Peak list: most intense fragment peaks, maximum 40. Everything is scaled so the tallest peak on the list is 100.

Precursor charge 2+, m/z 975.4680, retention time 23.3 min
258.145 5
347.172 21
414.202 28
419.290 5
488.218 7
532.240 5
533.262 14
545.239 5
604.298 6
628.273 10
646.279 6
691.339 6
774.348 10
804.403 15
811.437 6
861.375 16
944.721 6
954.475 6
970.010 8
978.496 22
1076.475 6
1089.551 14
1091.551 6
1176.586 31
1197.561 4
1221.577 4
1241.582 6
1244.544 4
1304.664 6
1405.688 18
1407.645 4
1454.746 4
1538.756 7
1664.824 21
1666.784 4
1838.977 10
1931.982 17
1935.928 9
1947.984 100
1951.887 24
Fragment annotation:
1176.586  y12
414.202  b3
1664.824  y16
347.172  y3
1405.688  y14
861.375  b7
533.262  y5
1089.551  y11
628.273  b5-18
774.348  b6
1241.582  b11-18
646.279  b5
604.298  y6
1304.664  y13
691.339  y7
258.145  a2
545.239  b4
Interpretation: [Carbamidomethyl]-DIQMTQSPSTLSASVGDR - 0.60; else D[Carbamidomethyl]IQMTQSPSTLSASVGDR - 0.10

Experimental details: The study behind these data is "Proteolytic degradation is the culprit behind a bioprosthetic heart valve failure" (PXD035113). The specimen is from Homo sapiens. The digesting enzyme was trypsin. For these measurements the instrument was maXis.